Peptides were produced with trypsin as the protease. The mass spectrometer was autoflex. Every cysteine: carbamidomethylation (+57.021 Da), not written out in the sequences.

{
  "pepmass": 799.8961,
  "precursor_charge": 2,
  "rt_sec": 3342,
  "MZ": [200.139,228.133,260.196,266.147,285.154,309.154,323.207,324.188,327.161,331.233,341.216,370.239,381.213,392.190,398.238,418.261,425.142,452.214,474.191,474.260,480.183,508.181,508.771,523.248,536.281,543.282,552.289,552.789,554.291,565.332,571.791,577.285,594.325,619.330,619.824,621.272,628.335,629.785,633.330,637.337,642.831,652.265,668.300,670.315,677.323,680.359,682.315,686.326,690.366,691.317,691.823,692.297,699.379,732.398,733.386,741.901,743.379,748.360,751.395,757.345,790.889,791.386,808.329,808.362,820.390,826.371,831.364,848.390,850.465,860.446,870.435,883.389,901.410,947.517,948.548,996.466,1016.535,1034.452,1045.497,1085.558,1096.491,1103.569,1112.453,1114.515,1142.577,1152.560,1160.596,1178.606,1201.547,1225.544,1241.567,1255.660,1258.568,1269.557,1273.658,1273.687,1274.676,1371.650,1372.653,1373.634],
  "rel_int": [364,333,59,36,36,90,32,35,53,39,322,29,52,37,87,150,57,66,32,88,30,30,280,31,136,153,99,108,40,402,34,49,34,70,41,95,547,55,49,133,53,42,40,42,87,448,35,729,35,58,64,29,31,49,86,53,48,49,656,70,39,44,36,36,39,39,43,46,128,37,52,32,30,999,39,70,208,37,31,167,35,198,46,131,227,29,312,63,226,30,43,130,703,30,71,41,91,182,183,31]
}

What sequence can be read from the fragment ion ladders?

The uncharged mass of the precursor at m/z 799.8961 (2+) is 1597.778 Da.

From the C-terminus, the y series, with water plus one proton (19.018) as its origin:
y2 260.196: +241.178 = possibly K + L/I (order not shown)
y3 331.233: +71.037 = A
y4 418.261: +87.028 = S
y5 565.332: +147.071 = F
y6 680.359: +115.027 = D
y7 751.395: +71.036 = A
y8 850.465: +99.070 = V
y9 947.517: +97.052 = P
y10 1114.515: +166.998 = S(+79.97)
y11 1201.547: +87.032 = S
y12 1258.568: +57.021 = G
y13 1371.650: +113.082 = L/I
MH+ minus the last y ion: 227.13 = possibly A + R, or L/I + N, or Q + V (order not shown)

For the b series, read from the N-terminus and start from a proton (1.007):
b2 228.133: +227.126 = possibly A + R, or L/I + N, or Q + V (order not shown)
b3 341.216: +113.083 = L/I
b4 398.238: +57.022 = G
b(n) 652.265: +254.027 = an open gap
b(n) 848.390: +196.125 = possibly P + V (order not shown)
b(n) 1034.452: +186.062 = possibly W, or A + D, or E + G (order not shown)

Together the steps give [gap 227.126]LGSS(+79.97)PVADFSA[gap 241.178], with each open stretch written as its mass. Mass does not tell L from I, so L stands for either.

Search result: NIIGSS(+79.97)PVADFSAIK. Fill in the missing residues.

NI weighs 227.127, for the gap of 227.126.
IK weighs 241.179, for the gap of 241.178.
The peptide's calculated mass is 1597.775 Da.

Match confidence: 0.99
Identified fragments: 200.14 a2+, 228.13 b2+, 260.20 y2+, 323.21 b3-H2O+, 324.19 b3-NH3+, 331.23 y3+, 341.22 b3+, 381.21 b4-NH3+, 398.24 b4+, 418.26 y4+, 425.14 int IGSS(+79.97), 474.26 y9++, 508.77 y10-H3PO4++, 552.29 y11-H3PO4++, 552.79 y11-H3PO4++ iso1, 554.29 b6-H3PO4+, 565.33 y5+, 621.27 y12-NH3++, 629.79 y12++, 637.34 y13-H3PO4++, 652.27 b6+, 677.32 y13-H2O++, 680.36 y6+, 686.33 y13++, 733.39 y7-H2O+, 751.40 y7+, 790.89 parent-H2O++, 791.39 parent-NH3++, 820.39 a8+, 831.36 b8-NH3+, 848.39 b8+, 850.47 y8+, 901.41 b9-H2O+, 947.52 y9+, 1016.54 y10-H3PO4+, 1034.45 b10+, 1103.57 y11-H3PO4+, 1114.52 y10+, 1160.60 y12-H3PO4+, 1201.55 y11+, 1258.57 y12+, 1371.65 y13+, 1372.65 y13+ iso1